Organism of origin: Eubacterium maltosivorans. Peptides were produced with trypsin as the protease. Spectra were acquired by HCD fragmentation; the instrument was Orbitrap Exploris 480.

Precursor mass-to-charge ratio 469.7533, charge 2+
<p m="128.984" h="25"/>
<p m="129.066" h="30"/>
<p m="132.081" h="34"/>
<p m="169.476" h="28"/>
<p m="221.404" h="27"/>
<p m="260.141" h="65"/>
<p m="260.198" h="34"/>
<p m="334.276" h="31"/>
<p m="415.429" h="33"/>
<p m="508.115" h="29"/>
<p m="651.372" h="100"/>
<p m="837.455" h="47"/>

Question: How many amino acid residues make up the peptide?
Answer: 7 residues.

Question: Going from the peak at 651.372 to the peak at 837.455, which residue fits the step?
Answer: They sit 186.083 apart, and that matches tryptophan (W) (residue mass 186.079).

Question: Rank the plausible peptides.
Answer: TWDYLLK
Chance of being right: 98%

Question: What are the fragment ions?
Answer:
a2 260.141
y2 260.198
y5 651.372
y6 837.455

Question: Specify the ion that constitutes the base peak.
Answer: The peak at m/z 651.372 is the ion y5, which here means the last 5 residues (DYLLK), charge 1+.

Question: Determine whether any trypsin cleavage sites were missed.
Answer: Missed cleavages: none.

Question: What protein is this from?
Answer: Cytosol non-specific dipeptidase (CPZ25_007975, A0A4P9C6Y0), residues 472 to 478.